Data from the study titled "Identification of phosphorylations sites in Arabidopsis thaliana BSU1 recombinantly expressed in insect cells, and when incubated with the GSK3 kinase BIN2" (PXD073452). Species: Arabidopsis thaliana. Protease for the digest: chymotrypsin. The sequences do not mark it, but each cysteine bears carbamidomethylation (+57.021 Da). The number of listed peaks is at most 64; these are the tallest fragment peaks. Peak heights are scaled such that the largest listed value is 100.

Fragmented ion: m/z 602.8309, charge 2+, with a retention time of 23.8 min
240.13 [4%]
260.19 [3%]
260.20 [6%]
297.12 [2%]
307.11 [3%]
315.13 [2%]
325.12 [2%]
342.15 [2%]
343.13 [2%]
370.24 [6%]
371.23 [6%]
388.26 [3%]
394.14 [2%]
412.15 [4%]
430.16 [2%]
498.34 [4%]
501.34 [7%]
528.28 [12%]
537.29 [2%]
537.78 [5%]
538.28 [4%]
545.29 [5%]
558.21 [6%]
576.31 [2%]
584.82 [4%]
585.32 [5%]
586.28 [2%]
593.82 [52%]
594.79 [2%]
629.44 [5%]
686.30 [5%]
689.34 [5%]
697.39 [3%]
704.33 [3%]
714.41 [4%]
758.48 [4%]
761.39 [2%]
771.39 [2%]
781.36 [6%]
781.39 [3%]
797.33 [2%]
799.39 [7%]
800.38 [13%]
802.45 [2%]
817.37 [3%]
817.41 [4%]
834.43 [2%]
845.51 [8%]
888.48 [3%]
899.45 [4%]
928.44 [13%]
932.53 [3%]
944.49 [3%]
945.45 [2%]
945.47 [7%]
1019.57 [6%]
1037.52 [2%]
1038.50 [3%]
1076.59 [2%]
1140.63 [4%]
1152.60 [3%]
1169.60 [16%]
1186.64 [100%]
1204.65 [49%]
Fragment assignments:
| m/z | ion |
|---|---|
| 260.20 | y2 |
| 342.15 | b4-H2O |
| 343.13 | b4-NH3 |
| 370.24 | y3-H2O |
| 371.23 | y3-NH3 |
| 388.26 | y3 |
| 430.16 | b5-NH3 |
| 501.34 | y4 |
| 528.28 | b10-H2O²⁺ |
| 537.29 | b10²⁺ |
| 558.21 | b6-H2O |
| 593.82 | prec-H2O²⁺ |
| 629.44 | y5 |
| 686.30 | b7-H2O |
| 704.33 | b7 |
| 758.48 | y6 |
| 799.39 | b8-H2O |
| 800.38 | b8-NH3 |
| 817.41 | b8 |
| 845.51 | y7 |
| 928.44 | b9-NH3 |
| 932.53 | y8 |
| 945.47 | b9 |
| 1019.57 | y9 |
| 1076.59 | y10 |
| 1204.65 | prec |
Possible identities:
1. QGSSSEKIQKL (0.99)
Monoisotopic mass: 1203.6459 Da
Precursor error: +1.1 ppm
Explained intensity: 51%
Bond coverage: 10 of 10
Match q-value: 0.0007
From protein: Chymotrypsinogen A (P00766)
Residues: 73-83
Organism: Bos taurus
Observed mass: 1203.647 Da
Cleavage: one end was not made by the enzyme
Order taken from the database: none